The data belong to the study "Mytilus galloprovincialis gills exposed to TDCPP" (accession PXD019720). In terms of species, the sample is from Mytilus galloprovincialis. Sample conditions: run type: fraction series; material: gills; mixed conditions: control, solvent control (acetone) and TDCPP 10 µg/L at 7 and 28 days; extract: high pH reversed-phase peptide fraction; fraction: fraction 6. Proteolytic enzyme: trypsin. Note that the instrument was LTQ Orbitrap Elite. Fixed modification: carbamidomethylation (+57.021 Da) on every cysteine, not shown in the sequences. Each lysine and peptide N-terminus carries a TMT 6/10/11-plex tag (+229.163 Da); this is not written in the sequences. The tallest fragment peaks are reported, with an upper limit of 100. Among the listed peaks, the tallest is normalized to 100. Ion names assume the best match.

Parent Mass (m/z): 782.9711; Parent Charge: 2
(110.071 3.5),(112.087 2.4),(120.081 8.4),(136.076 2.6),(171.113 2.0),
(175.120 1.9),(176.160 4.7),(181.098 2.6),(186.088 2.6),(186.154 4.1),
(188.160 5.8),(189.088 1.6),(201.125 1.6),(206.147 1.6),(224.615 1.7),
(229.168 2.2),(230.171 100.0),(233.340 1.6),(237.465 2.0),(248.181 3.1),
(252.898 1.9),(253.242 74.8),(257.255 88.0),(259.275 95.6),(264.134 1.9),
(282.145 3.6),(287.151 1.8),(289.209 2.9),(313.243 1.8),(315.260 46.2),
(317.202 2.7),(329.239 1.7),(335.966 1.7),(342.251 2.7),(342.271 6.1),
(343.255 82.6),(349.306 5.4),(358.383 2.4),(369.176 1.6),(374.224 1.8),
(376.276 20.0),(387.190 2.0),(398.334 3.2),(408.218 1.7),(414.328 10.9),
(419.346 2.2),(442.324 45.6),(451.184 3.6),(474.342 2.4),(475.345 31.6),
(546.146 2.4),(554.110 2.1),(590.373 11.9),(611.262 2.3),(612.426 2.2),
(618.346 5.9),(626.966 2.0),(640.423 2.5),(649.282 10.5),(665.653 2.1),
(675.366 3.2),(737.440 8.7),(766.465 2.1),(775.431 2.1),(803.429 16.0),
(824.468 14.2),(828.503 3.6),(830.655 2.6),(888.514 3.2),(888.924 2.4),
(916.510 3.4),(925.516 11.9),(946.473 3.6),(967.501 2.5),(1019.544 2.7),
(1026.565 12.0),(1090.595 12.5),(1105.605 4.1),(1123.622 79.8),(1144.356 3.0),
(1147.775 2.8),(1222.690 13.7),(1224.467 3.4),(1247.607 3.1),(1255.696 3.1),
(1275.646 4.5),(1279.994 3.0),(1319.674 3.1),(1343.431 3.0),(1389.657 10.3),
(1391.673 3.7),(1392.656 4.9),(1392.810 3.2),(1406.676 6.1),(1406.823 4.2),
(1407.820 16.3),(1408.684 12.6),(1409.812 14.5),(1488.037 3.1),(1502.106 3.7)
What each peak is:
immonium F: 120.081
intact tag: 230.171
a(1): 315.260
b(1): 343.255
y(1): 376.276
internal-PTTS: 387.190
a(2): 414.328
b(2): 442.324
internal-TSFD: 451.184
y(2): 475.345
y(3): 590.373
a(4): 612.426
b(4): 640.423
internal-PTTSFD: 649.282
y(4): 737.440
y(5): 824.468
b(6): 828.503
y(6): 925.516
y(7): 1026.565
b(8): 1090.595
y(8)-H2O: 1105.605
y(8): 1123.622
y(9): 1222.690
Top candidate: IVPTTSFDVK
Assignment confidence: confident, 99%
Molecular formula: C67[13C]8H123N13[15N]2O20; Calculated mass: 1563.9278 Da; Error: -0.1 ppm; Backbone bonds with an ion: 9 of 9; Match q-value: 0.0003; Protein: phosphatidylinositol-3,4,5-trisphosphate 5-phosphatase (MGAL_10B061752, A0A8B6HDW2); Protein positions: 359-368; Species: Mytilus galloprovincialis; Residues whose order the peaks leave open: none